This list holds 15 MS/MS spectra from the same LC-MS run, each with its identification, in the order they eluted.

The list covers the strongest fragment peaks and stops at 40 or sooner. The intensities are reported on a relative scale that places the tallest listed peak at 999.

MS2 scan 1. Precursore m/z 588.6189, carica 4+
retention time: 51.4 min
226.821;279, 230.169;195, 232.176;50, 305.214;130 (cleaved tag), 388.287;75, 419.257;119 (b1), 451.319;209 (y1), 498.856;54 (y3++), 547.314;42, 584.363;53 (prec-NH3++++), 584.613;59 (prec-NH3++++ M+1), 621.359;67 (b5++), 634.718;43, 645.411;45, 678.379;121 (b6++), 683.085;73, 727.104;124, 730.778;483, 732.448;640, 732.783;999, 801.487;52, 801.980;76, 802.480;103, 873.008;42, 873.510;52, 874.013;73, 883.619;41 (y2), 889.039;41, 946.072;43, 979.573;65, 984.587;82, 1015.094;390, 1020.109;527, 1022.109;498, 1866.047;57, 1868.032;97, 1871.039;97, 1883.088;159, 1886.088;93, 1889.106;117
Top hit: (tmtpro)-NFK(tmtpro)NENLK(tmtpro)K(tmtpro)
Estimated probability: 90%
Also possible: none
Calculated mass: 2350.4479 Da
From protein: Outer membrane lipoprotein BamD-like domain-containing protein (Bd2102, Q6MLB2)
Location: 206-214
Residues whose order the peaks leave open: F2-E5

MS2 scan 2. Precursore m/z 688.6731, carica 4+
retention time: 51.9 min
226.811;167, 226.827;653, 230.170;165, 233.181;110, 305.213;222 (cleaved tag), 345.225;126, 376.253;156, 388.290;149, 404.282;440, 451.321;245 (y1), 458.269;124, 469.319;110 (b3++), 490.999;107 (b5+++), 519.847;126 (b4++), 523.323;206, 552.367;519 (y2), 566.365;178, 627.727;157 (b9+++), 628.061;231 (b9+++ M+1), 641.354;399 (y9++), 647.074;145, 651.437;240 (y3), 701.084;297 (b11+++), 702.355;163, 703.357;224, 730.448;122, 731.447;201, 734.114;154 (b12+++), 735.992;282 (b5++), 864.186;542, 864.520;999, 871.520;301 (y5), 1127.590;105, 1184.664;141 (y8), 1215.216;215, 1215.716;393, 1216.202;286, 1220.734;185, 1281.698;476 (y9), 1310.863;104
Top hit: (tmtpro)-K(tmtpro)TVTK(tmtpro)PPSEGYVTK(tmtpro)
Estimated probability: 99%
Also possible: none
Calculated mass: 2750.6688 Da
From protein: Peptidase, M16 family (Bd1078, Q6MNZ4)
Location: 26-39
Residues whose order the peaks leave open: K1-V3, P7-E9, G10-Y11

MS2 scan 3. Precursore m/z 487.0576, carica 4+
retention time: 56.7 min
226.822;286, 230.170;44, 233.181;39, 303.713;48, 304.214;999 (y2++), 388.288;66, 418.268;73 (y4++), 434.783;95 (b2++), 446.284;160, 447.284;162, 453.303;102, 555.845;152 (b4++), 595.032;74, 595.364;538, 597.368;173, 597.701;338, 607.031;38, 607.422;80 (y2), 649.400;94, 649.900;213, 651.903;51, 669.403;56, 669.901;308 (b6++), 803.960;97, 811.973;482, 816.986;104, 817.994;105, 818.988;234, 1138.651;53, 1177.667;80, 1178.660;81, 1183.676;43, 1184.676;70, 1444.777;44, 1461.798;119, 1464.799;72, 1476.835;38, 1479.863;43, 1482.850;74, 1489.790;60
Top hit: (tmtpro)-MK(tmtpro)LEIDK(tmtpro)R
Estimated probability: 85%
Also possible: none
Calculated mass: 1944.2012 Da
From protein: Beta sliding clamp (dnaN, Q6MRS0)
Location: 1-8
Residues whose order the peaks leave open: M1-K2, L3-E4, I5-D6, K7-R8

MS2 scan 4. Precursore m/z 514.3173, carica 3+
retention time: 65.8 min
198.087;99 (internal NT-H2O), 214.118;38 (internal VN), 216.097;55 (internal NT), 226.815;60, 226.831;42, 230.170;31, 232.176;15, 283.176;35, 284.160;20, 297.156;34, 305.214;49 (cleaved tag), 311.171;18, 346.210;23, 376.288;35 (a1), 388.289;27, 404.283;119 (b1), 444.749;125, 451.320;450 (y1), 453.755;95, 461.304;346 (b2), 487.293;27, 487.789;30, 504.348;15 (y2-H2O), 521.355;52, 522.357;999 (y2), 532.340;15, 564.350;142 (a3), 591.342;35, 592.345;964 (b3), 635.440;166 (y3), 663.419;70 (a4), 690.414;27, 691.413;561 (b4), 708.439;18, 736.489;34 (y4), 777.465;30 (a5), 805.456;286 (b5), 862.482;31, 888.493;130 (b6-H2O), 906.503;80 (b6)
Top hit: (tmtpro)-VGMVNTLAK(tmtpro)
Estimated probability: 99%
Also possible: none
Calculated mass: 1539.9304 Da
From protein: Major outer membrane protein (Bd0427, Q6MQN4)
Location: 234-242
Residues whose order the peaks leave open: none

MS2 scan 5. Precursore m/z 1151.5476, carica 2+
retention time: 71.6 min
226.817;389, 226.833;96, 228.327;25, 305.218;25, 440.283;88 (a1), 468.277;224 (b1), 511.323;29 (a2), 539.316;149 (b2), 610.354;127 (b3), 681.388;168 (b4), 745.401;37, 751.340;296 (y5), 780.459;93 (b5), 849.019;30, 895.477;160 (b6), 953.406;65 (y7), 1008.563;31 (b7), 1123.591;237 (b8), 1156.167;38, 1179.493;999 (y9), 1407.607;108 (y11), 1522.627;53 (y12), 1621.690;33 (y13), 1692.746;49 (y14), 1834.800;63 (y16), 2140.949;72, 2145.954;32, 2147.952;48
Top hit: (tmtpro)-YAAAVDLDPESDSYYYR
Estimated probability: 99%
Also possible: none
Calculated mass: 2301.0762 Da
From protein: Putative serine/threonine protein phosphatase (Bd2641, Q6MJX5)
Location: 231-247
Residues whose order the peaks leave open: P9-E10, S11-D12, S13-R17

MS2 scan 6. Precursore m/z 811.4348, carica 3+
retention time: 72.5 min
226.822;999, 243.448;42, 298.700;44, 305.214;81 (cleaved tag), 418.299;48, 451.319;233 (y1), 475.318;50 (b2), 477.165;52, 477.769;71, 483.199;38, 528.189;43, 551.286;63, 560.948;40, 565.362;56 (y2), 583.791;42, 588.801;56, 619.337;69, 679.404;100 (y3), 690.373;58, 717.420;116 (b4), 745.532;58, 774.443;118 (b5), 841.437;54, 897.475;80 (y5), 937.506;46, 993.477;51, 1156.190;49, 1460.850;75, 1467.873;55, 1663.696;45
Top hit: (tmtpro)-GINQGPTM(ox)GVIFSMNNK(tmtpro)
Estimated probability: 90%
Also possible: none
Calculated mass: 2431.2849 Da
From protein: ABC-type transport system involved in gliding motility (gldG, Q6MP41)
Location: 332-348
Residues whose order the peaks leave open: G1-I2, N3-Q4, P6-F12, S13-M14
Another precursor seems to contribute: (tmtpro)-NAEASTDELNDSLNLASNQLDQM(ox)K(tmtpro)/4 at m/z 812.16, with 619.337 is b3 | 690.373 is b4 | 841.437 is y4 | 993.477 is b7

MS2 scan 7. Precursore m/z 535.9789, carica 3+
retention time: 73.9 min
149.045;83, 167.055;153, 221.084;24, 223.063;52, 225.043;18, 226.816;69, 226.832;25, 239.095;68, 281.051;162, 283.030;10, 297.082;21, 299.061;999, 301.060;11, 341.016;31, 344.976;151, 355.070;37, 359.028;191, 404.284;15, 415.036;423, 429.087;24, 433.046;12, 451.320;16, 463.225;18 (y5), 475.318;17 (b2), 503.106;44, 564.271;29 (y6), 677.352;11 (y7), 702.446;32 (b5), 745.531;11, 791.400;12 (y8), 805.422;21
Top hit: (tmtpro)-GILGGLNITSGGSR
Estimated probability: 90%
Also possible: none
Calculated mass: 1604.9171 Da
Residues whose order the peaks leave open: G1-I2, L3-G5, S10-R14

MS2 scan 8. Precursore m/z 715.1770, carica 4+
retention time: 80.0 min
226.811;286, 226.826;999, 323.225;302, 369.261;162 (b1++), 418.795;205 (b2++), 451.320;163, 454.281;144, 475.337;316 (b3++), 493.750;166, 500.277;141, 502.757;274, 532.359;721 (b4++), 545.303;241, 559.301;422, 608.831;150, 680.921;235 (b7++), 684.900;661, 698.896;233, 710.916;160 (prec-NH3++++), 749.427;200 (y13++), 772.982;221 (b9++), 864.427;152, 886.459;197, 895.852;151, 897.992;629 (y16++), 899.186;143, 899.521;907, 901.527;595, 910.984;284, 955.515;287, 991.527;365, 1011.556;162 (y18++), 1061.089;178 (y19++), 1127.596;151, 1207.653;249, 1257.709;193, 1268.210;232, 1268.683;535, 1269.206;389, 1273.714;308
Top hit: (tmtpro)-K(tmtpro)VINPAEAIVNLNLAEQTRR
Estimated probability: 90%
Also possible: none
Calculated mass: 2856.6795 Da
From protein: RNA polymerase sigma factor SigA (rpoD, Q6MR57)
Location: 523-542
Residues whose order the peaks leave open: P5-E7, A8-I9, V10-R20

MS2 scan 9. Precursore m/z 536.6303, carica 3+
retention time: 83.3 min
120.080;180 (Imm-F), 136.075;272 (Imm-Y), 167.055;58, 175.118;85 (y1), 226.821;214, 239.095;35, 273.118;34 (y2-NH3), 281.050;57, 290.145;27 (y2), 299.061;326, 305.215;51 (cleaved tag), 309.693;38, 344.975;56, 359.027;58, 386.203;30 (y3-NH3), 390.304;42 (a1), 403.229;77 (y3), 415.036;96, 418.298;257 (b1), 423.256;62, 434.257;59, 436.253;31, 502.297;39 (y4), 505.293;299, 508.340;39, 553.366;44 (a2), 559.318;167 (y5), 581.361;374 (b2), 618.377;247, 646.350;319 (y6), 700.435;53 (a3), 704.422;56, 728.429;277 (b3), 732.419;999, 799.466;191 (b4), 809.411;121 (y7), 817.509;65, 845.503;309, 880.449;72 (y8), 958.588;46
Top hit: (tmtpro)-LYFAYSGVLDR
Estimated probability: 99%
Also possible: none
Calculated mass: 1606.8680 Da
From protein: Gamma-glutamylcyclotransferase (Bd1350, Q6MNB0)
Location: 22-32
Residues whose order the peaks leave open: none

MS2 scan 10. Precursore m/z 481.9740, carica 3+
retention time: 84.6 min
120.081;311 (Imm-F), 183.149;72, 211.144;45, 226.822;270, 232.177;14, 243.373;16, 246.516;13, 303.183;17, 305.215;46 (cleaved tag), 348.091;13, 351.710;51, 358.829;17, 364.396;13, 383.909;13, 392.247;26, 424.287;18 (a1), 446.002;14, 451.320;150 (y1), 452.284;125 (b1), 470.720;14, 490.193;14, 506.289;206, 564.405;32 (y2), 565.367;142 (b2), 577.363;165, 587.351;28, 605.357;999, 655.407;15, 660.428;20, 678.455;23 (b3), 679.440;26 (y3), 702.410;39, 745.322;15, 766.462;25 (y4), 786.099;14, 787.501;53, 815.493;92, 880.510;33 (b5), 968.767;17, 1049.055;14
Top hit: (tmtpro)-FILSDLK(tmtpro)
Estimated probability: 99%
Also possible: none
Calculated mass: 1442.8994 Da
From protein: Lipoprotein releasing system transmembrane protein (lolC, Q6MMY1)
Location: 200-206
Residues whose order the peaks leave open: none

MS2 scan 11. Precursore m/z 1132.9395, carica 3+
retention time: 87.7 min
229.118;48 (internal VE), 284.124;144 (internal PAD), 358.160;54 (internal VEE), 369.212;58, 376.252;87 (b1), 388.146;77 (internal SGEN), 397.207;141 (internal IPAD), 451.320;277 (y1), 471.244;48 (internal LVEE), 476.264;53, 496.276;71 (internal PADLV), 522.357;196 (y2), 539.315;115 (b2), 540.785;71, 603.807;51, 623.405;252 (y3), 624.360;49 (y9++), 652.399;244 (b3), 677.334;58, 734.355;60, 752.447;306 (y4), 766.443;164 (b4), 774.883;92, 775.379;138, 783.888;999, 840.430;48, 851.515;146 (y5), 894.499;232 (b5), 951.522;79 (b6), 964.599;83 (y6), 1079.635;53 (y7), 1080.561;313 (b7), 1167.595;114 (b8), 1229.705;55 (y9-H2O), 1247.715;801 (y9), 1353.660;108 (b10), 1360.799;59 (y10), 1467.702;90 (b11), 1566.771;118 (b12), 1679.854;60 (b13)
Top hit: (tmtpro)-AYINQGESGENVLVEEIPADLVETAK(tmtpro)
Estimated probability: 99%
Also possible: none
Calculated mass: 3395.7957 Da
From protein: Elongation factor G 2 (fusA2, Q6MP77)
Location: 186-211
Residues whose order the peaks leave open: G9-E10, V14-E16, P18-A19

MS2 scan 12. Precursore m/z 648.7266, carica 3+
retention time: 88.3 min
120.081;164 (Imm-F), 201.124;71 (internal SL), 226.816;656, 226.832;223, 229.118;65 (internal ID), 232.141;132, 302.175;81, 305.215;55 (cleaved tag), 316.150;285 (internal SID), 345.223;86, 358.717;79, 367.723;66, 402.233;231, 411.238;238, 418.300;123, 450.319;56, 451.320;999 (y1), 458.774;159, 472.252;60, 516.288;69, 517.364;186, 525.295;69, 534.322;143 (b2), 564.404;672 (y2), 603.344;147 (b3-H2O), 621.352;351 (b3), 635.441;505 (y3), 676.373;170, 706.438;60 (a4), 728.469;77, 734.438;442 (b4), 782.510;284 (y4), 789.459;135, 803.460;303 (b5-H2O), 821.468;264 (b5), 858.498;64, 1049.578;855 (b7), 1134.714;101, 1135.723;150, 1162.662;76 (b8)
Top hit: (tmtpro)-TQSLSIDIFAIK(tmtpro)
Estimated probability: 99%
Also possible: none
Calculated mass: 1943.1589 Da
From protein: Lipoprotein (Bd0227, Q6MR71)
Location: 49-60
Residues whose order the peaks leave open: T1-Q2, I6-D7

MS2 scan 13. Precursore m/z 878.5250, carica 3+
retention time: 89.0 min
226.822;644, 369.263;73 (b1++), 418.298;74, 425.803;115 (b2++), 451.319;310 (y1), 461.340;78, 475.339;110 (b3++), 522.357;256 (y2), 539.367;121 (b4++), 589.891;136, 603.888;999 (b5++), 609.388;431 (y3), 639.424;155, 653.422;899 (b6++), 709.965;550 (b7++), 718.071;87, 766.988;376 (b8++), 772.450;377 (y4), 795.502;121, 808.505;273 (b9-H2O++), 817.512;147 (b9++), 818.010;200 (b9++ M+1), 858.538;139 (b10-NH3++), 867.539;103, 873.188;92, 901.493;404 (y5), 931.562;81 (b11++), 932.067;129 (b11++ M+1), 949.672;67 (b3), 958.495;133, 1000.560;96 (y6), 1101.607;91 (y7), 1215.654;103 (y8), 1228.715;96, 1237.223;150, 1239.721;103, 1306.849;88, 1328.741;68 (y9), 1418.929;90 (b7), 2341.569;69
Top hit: (tmtpro)-K(tmtpro)LVQEVINTVEYSAK(tmtpro)
Estimated probability: 99%
Also possible: none
Calculated mass: 2632.5621 Da
From protein: Sensory/regulatory protein RpfC (Bd3430, Q6MHV5)
Location: 310-324
Residues whose order the peaks leave open: none

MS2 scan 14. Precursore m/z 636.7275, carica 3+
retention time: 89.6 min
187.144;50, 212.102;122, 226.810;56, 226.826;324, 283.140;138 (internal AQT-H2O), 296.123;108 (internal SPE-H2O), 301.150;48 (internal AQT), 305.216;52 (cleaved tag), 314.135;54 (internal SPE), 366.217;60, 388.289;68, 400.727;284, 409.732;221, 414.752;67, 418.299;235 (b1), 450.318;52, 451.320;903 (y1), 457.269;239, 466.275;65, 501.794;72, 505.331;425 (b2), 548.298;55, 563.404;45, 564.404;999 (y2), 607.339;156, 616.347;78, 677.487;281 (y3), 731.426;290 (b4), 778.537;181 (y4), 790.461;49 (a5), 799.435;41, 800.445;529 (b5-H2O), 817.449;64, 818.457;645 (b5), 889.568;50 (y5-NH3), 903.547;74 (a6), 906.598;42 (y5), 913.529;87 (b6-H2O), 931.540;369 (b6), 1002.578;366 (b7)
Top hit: (tmtpro)-ISPESLAQTLLK(tmtpro)
Estimated probability: 99%
Also possible: none
Calculated mass: 1907.1589 Da
From protein: N-acetyltransferase domain-containing protein (Bd1664, Q6MMG7)
Location: 41-52
Residues whose order the peaks leave open: P3-E4

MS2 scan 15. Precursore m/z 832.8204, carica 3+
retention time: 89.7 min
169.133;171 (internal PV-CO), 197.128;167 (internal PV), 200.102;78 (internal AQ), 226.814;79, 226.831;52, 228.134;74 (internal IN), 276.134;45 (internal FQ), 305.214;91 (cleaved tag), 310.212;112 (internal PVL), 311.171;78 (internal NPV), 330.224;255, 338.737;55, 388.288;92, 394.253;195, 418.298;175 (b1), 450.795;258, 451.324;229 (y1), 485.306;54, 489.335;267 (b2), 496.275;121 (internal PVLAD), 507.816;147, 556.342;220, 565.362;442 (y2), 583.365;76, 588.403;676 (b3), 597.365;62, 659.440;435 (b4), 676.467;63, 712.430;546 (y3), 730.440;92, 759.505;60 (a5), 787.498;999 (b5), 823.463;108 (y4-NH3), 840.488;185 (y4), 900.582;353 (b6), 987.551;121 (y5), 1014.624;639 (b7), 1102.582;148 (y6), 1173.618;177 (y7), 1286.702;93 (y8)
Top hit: (tmtpro)-IAVAQINPVLADFQFNK(tmtpro)
Estimated probability: 99%
Also possible: none
Calculated mass: 2495.4397 Da
From protein: Glutamine-dependent NAD(+) synthetase (nadE, Q6MGT5)
Location: 3-19
Residues whose order the peaks leave open: P8-V9

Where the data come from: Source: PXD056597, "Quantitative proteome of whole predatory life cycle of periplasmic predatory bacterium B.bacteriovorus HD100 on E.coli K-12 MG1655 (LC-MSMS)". The sample was sourced from Bdellovibrio bacteriovorus HD100. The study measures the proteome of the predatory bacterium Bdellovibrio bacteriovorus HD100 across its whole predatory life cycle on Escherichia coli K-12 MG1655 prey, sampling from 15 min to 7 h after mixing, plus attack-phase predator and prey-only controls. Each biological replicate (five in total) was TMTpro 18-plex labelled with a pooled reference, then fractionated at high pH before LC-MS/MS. The sample: strain: HD100 and K-12 MG1655; material: cell pellet; genotype: wild type; medium: Ca/HEPES buffer. Proteolysis: trypsin. The data come from Orbitrap Fusion Lumos.